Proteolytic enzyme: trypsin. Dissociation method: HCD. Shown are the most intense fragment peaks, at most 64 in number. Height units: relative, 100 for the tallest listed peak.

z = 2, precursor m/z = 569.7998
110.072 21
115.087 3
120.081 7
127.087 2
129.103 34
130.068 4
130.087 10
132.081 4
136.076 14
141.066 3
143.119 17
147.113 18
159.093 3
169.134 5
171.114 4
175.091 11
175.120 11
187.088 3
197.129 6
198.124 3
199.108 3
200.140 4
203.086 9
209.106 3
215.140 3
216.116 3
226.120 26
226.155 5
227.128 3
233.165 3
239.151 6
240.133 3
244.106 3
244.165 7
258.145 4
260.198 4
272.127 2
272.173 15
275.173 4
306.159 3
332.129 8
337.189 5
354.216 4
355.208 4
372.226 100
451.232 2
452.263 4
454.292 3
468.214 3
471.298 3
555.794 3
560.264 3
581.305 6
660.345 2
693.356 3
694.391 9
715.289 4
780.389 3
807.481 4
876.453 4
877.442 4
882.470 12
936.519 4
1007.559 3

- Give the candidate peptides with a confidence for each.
  MAEILEAHPK
Conf.: 0.99

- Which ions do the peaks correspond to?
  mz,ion
110.07,imm H
129.10,y1-H2O
130.09,y1-NH3
147.11,y1
175.09,a2
203.09,b2
226.16,y2-H2O
244.17,y2
306.16,internal-AHP
332.13,b3
451.23,internal-LEAH
452.26,y4
581.31,y5
694.39,y6
807.48,y7
936.52,y8
1007.56,y9

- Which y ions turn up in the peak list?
  y1, y2, y4, y5, y6, y7, y8 and y9.

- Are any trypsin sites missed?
  Missed cleavages: none.

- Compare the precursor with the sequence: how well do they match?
  Theoretical m/z = 569.7999, thus error = -0.2 ppm.